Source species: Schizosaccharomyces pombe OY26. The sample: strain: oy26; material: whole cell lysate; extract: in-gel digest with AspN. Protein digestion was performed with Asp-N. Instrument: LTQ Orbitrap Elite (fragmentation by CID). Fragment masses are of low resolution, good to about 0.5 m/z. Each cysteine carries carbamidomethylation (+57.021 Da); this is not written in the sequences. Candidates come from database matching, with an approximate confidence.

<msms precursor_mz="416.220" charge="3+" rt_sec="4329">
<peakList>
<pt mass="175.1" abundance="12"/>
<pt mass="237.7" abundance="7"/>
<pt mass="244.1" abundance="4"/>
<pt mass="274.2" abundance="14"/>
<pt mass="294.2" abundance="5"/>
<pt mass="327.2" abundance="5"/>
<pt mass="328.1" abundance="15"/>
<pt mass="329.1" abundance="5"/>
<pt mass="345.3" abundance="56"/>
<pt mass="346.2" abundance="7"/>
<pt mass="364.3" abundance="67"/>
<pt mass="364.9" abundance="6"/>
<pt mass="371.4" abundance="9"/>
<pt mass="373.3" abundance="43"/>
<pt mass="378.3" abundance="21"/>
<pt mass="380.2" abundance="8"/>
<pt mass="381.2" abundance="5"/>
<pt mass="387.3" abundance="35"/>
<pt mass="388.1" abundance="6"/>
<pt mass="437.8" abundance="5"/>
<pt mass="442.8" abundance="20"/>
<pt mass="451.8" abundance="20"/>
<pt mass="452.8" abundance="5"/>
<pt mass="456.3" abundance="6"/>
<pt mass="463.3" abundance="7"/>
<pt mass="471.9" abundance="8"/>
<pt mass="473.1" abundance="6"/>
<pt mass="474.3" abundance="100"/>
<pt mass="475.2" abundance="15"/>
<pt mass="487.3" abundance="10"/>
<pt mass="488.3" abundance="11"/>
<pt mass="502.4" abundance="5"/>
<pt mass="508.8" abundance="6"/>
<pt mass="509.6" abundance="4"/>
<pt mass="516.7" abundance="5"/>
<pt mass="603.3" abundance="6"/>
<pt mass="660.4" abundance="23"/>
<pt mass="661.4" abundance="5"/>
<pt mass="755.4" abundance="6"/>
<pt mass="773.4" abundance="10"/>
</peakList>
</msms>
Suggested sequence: DKMLDGLEAVR
Chance of being right: 99%
Other contenders: nothing close
PTMs: none
Monoisotopic mass: 1245.6387 Da
Bonds covered: 8 of 10
Protein match: Probable argininosuccinate lyase (argx, P50514)
Location: 60-70
Precursor neutral mass: 1245.638 Da
What each peak is: y4 = 474.3 | y3 = 345.3 | b7(2+) = 387.3 | b6 = 660.4 | b7-H2O(2+) or y10(3+) = 378.3 | b8(2+) = 451.8 | b8-H2O(2+) = 442.8 | y4 isotope = 475.2 | y2 = 274.2 | y1 = 175.1 | b4 = 488.3 | b9(2+) = 487.3 | b7 = 773.4 | y7-H2O(2+) = 371.4 | y7(2+) = 380.2 | y4(2+) = 237.7 | b7-H2O = 755.4 | y4-H2O = 456.3 | b5 = 603.3 | y5(2+) = 294.2 | b6 isotope = 661.4 | y3-H2O = 327.2 | y9(2+) = 502.4 | b2 = 244.1